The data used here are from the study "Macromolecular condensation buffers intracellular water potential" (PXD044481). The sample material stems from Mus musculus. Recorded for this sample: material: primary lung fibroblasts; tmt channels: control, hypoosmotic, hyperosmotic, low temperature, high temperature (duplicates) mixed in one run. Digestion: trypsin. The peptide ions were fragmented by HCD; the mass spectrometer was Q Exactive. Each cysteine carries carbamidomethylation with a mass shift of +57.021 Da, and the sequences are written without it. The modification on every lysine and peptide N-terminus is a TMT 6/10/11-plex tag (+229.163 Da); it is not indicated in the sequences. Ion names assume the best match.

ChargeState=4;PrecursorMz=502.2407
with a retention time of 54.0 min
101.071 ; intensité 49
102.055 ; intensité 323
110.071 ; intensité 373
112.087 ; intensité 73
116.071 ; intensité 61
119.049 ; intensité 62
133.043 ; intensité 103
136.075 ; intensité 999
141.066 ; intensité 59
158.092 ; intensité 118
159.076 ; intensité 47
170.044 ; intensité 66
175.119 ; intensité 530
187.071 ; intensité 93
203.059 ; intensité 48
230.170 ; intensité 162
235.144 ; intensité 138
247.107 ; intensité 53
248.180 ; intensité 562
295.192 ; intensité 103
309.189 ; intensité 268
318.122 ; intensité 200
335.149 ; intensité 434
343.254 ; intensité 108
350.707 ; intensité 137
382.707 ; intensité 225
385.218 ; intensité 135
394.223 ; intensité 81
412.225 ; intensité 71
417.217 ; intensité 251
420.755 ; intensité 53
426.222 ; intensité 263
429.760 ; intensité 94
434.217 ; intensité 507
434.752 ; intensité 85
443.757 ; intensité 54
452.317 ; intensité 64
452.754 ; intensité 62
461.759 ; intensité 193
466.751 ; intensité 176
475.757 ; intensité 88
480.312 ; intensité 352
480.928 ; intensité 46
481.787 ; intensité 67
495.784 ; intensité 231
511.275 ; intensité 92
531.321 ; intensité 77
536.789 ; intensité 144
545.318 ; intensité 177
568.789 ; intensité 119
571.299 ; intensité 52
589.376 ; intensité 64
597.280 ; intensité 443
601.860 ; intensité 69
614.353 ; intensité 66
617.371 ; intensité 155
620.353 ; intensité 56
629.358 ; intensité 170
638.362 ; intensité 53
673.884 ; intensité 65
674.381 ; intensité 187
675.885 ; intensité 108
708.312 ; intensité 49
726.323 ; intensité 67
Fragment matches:
  175.119 y1 +R
  335.149 y2 +C
  434.217 y3 +V
  597.280 y4 +Y
  726.323 y5 +E
  343.254 b1 +L
  480.312 b2 +H
  617.371 b3 +H
  309.189 b3²⁺
  382.707 b4²⁺ +M(ox)
  426.222 b5²⁺ +S
  475.757 b6²⁺ +V
  511.275 b7²⁺ +A
  568.789 b8²⁺ +D
  158.092 y1-NH3
  318.122 y2-NH3
  708.312 y5-H2O
  417.217 b5-H2O²⁺
  466.751 b6-H2O²⁺
  452.317 a2
  589.376 a3
  159.076 AD-CO internal
  187.071 AD internal
  102.055 Imm-E
  110.071 Imm-H
  112.087 Imm-R-NH3
  133.043 Imm-C(cam)
  136.075 Imm-Y
  230.170 tag ion
Rank 1: LHHM(ox)SVADSGEYVCR
Est. probability: 0.99
Modifications: oxidation on M4; Formula: C81[13C]4H133N24[15N]O27S2; Error: -0.6 ppm; Cleavages seen: 13 of 14; From protein: Basement membrane-specific heparan sulfate proteoglycan core protein (Hspg2, Q05793); Organism: Mus musculus; Precursor neutral mass: 2004.934 Da; Residues whose order the peaks leave open: S9-G10